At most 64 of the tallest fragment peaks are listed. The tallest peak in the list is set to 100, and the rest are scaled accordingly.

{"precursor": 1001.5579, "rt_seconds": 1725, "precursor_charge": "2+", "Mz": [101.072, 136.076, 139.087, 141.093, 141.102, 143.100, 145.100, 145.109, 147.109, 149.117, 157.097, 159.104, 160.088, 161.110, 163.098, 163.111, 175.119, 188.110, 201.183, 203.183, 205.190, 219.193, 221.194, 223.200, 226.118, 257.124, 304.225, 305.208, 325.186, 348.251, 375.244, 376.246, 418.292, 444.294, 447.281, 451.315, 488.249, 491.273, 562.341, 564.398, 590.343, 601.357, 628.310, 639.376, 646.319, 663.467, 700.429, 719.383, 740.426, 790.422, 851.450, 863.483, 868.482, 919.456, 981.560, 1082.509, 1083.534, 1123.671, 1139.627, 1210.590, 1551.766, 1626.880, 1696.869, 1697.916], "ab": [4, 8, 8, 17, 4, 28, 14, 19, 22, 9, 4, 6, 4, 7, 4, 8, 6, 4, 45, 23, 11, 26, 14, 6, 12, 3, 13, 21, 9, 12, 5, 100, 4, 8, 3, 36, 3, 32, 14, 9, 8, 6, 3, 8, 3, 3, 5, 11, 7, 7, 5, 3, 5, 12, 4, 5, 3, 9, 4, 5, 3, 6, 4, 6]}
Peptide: [+304.2054]-APQVYSAIQTGMK[+304.2054]
Confidence in the match: highly likely
Elemental formula: C75[13C]14H148N22[15N]2O25S
Theoretical neutral mass: 2001.1179 Da
Error: -8.3 ppm
Matched intensity: 32%
Bonds covered: 9 of 12
From protein: Twitching motility protein (pilT, B0JN68)
Residues: 305-317
Taxon: Microcystis aeruginosa
Neutral mass: 2001.101 Da
Assignments:
- 101.072: Imm-Q
- 136.076: Imm-Y
- 325.186: int PQV
- 348.251: a1
- 376.246: b1
- 451.315: y1
- 488.249: int PQVY
- 601.357: b3
- 639.376: y3
- 646.319: int PQVYSA
- 700.429: b4
- 740.426: y4
- 851.450: y5-NH3
- 863.483: b5
- 868.482: y5
- 981.560: y6
- 1139.627: y8
- 1626.880: y12
Likely co-fragmented peptide: [+304.2054]-ADVEAEYQQVLK[+304.2054] [z=2] - b2 491.273, y2 564.398, b3 590.343, y3 663.467, b4 719.383, b5 790.422, b6 919.456, b8 1210.590

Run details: Species of origin: Microcystis aeruginosa. The study asks how phosphorus limitation changes the proteome of the bloom-forming cyanobacterium Microcystis aeruginosa FACHB-905 and its microcystin production. Cultures were grown for 7 days at 5.4, 0.054 or 0 mg/L phosphorus, and biological replicates were combined in one 8-plex iTRAQ experiment. The runs are the 15 SCX fractions of that single labelled mixture. Conditions of this sample: strain: FACHB-905; material: cells; medium: BG-11 with varied phosphorus; time: 7 days; mixed conditions: phosphorus 5.4 mg/L (2 replicates), 0.054 mg/L (3 replicates), 0 mg/L (3 replicates); fraction: SCX fraction 5. The digest was prepared with trypsin. Fragmentation was carried out by HCD, with Q Exactive HF as the instrument.